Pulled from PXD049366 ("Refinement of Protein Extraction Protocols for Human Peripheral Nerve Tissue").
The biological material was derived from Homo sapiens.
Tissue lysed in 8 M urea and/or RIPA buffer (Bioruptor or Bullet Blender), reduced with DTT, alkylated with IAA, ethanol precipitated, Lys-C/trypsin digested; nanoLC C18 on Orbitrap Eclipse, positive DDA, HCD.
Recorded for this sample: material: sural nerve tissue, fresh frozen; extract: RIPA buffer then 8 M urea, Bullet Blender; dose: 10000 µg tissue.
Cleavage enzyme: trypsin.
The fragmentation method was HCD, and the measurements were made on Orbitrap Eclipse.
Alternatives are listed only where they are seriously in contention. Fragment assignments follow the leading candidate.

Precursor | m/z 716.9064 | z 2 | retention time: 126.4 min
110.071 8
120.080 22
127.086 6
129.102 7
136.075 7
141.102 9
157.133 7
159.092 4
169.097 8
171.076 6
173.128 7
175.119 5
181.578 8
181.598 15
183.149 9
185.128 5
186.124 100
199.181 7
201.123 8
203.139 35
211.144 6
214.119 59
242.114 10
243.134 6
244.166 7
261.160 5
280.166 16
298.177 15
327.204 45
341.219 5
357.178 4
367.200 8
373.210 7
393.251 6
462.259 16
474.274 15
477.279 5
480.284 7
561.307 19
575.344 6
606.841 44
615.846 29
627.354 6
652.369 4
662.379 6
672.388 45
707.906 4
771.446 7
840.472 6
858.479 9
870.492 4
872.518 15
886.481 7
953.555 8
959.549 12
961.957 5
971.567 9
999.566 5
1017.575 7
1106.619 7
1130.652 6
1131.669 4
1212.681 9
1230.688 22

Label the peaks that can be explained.
120.08 → immonium F
173.13 → internal LS-CO
183.15 → internal PL-CO
185.13 → y2-H2O
186.12 → a2
201.12 → internal LS
203.14 → y2
211.14 → internal PL
214.12 → b2
261.16 → internal IF
280.17 → internal SPL-H2O
298.18 → internal SPL
327.20 → b3
373.21 → internal ISTA
462.26 → y5
474.27 → b4
561.31 → b5
575.34 → y6
662.38 → y7
707.91 → p-H2O++
771.45 → b7
840.47 → b8-H2O
858.48 → b8
872.52 → y9
953.56 → b9-H2O
959.55 → y10
971.57 → b9
1106.62 → y11
1212.68 → b12-H2O
1230.69 → b12

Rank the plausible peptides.
* NVIFSPLSISTALA	high, 99%

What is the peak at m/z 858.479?
m/z 858.479 = b8; the first 8 residues (NVIFSPLS), charge 1+.

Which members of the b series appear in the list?
b2, b3, b4, b5, b7, b8, b9 and b12.